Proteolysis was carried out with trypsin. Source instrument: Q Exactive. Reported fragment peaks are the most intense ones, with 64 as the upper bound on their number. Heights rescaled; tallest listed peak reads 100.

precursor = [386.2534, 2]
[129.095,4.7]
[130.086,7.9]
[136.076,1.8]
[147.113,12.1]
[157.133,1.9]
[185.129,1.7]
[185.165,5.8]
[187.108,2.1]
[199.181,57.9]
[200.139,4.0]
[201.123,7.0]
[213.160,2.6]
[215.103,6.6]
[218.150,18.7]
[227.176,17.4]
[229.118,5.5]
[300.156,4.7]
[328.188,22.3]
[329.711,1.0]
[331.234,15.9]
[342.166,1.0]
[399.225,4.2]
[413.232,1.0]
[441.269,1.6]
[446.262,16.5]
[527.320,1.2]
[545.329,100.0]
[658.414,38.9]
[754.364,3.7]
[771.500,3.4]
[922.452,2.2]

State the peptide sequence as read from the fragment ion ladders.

The 2+ precursor ion, m/z 386.2534, has neutral mass 770.492 Da.

From the C-terminus, the y series, with water plus one proton (19.018) as its origin:
y1 147.113: +128.095 = K
y2 218.150: +71.037 = A
y3 331.234: +113.084 = L/I
y4 446.262: +115.028 = D
y5 545.329: +99.067 = V
y6 658.414: +113.085 = L/I
Intact peptide (MH+) less the final y ion: 113.09 = L/I

b series read N-terminus first; origin at a proton (1.007):
b2 227.176: +226.169 = perhaps L/I + L/I
b4 441.269: +214.093 = a gap that could be D + V
Delta mass, final b ion to full peptide (MH+ minus water): 312.22 = perhaps R + R

Match: LLVDLAK, calculated mass 770.490 Da. Note that the steps do not separate L from I.

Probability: 0.99
What each peak is: 130.09 y1-NH3 | 147.11 y1 | 157.13 internal-LA-CO | 185.13 internal-LA | 185.17 internal-LV-CO | 187.11 internal-VD-CO | 199.18 a2 | 200.14 y2-H2O | 201.12 y2-NH3 | 213.16 internal-LV | 215.10 internal-VD | 218.15 y2 | 227.18 b2 | 229.12 internal-DL | 300.16 internal-DLA | 328.19 internal-LVD | 329.71 y6^2 | 331.23 y3 | 399.23 internal-VDLA | 441.27 b4 | 446.26 y4 | 527.32 y5-H2O | 545.33 y5 | 658.41 y6 | 771.50 precursor